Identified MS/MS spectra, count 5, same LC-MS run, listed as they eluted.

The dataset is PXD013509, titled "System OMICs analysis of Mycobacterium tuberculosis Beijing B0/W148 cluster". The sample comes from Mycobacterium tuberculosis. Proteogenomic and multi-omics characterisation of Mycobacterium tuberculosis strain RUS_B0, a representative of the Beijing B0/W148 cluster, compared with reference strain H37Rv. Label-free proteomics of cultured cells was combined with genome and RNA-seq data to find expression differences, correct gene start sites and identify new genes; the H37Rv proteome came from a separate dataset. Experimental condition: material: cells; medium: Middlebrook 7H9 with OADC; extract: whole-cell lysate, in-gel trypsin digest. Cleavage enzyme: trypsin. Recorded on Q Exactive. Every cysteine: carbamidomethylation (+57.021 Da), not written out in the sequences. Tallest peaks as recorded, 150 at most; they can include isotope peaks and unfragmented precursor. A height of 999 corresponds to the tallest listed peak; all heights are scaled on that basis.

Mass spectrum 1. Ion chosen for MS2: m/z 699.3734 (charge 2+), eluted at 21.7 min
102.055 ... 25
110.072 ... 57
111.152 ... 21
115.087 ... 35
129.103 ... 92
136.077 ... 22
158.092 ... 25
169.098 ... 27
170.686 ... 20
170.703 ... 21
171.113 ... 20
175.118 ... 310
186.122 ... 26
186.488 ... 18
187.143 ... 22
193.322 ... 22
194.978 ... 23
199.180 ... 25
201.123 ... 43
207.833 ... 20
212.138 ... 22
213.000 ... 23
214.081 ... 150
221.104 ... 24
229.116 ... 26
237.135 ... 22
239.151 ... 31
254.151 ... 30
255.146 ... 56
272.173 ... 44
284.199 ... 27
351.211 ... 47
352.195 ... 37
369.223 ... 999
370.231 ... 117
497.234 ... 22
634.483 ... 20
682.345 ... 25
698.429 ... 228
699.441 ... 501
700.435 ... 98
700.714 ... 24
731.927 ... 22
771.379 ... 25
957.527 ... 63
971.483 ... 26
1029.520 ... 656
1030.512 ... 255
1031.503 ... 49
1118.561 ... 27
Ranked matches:
  VREELTSVDPPR 0.90
Fragment annotation: 102.055 [imm E]; 158.092 [y1-NH3]; 175.118 [y1]; 239.151 [b2-NH3]; 255.146 [y2-NH3]; 272.173 [y2]; 351.211 [y3-H2O]; 352.195 [y3-NH3]; 369.223 [y3]; 497.234 [b4-NH3]; 1029.520 [b9]

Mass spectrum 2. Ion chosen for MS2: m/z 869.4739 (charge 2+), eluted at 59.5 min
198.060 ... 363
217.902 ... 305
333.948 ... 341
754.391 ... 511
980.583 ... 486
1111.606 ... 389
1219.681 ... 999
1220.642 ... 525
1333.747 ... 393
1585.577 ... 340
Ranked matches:
  VGTFNPAALLHGSQGIR 0.90
Protein: 3-hydroxyacyl-thioester dehydratase Y (htdY, I6YBZ8) | Position in protein: 70-86
Fragment annotation: 754.391 [y7]; 980.583 [y9]; 1219.681 [y12]; 1333.747 [y13]

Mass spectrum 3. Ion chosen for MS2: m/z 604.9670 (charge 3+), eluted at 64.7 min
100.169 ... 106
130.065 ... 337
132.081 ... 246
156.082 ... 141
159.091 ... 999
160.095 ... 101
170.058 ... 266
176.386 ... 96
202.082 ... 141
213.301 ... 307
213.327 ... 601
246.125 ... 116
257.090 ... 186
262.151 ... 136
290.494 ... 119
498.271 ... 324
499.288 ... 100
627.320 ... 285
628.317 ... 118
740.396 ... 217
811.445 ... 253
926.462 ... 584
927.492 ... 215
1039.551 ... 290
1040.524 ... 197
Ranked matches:
  WSANSDLIDAIEHVSR 0.90
Protein: ATP synthase subunit b-delta (atpFH, P9WPV3) | Position in protein: 261-276
Fragment annotation: 159.091 [imm W]; 160.095 [imm W isotope]; 202.082 [int. NS]; 246.125 [a2]; 262.151 [y2]; 498.271 [y4]; 627.320 [y5]; 740.396 [y6]; 811.445 [y7]; 926.462 [y8]; 1039.551 [y9]

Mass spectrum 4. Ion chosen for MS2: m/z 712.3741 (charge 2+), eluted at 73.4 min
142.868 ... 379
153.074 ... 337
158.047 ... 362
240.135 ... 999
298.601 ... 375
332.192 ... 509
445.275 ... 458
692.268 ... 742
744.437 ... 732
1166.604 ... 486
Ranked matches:
  GTVYQMWLLGGAK 0.90
Protein: Anti-sigma-K factor RskA (rskA, P9WGX5) | Position in protein: 166-178
Fragment annotation: 240.135 [b3-H2O]; 332.192 [y4]; 445.275 [y5]; 744.437 [y7]; 1166.604 [y10]

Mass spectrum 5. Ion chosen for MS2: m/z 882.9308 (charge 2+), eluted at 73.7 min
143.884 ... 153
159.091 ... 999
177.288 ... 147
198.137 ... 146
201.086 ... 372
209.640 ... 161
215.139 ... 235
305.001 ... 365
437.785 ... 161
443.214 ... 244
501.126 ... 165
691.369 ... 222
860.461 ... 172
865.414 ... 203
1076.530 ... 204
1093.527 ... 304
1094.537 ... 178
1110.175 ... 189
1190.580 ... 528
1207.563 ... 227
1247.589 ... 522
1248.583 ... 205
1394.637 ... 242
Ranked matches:
  LAWFGPPMSAASMATAR 0.90
Protein: Uncharacterized protein Rv0036c (Rv0036c, P9WM91) | Position in protein: 119-135
Fragment annotation: 159.091 [imm W]; 865.414 [y9]; 1093.527 [y11]; 1094.537 [y11 isotope]; 1190.580 [y12]; 1247.589 [y13]; 1248.583 [y13 isotope]; 1394.637 [y14]